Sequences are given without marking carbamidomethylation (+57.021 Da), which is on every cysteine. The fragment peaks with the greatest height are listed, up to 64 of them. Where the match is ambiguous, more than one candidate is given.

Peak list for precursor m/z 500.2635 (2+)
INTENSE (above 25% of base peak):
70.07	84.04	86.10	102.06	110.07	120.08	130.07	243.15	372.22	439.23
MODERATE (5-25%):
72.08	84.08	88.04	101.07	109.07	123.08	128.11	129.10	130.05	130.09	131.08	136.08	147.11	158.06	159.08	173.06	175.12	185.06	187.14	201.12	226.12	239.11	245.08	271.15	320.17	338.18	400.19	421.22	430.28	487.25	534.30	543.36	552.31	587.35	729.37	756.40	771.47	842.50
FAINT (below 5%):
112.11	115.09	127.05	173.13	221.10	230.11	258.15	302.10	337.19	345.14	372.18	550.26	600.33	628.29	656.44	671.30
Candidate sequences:
  (+26)-MLEIDPQK (90%)
Share of listed intensity explained: 48% | Bond coverage: 6 of 7 | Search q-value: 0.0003 | From protein: Acetyl-CoA acetyltransferase, mitochondrial (Acat1, Q8QZT1) | Position in protein: 363-370 | Organism: Mus musculus | Precursor neutral mass: 998.512 Da | Order not fixed by the main ion series: P6-Q7
Fragment ions:
imm. L/I	86.10
imm. E	102.06
y3	372.22
a1	130.07
a2	243.15
imm. E-H2O	84.04
imm. P	70.07
y6	729.37
b2	271.15
y1-H2O	129.10
imm. K-NH3	84.08
y1	147.11
b1	158.06
imm. D	88.04
b3	400.19
y1-NH3	130.09
y4	487.25
imm. Q	101.07
y2-NH3	258.15
y5	600.33

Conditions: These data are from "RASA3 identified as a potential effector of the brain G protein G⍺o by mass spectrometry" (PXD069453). Biological source: Mus musculus. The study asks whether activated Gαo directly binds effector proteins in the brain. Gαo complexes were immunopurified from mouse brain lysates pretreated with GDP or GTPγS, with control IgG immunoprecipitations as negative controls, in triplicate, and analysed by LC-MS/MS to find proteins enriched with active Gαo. Whole brain lysate pretreated with GDP or GTPγS; anti-Gαo or control IgG crosslinked-bead IP; short SDS-PAGE gel plug, in-gel trypsin digestion; nanoACQUITY UPLC C18, Q Exactive Plus DDA HCD. Recorded for this sample: material: whole brain lysate immunoprecipitate; treatment: control IgG IP; extract: gel plug in-gel tryptic digest. Cleavage enzyme: trypsin. Tandem mass spectra were obtained on Q Exactive Plus.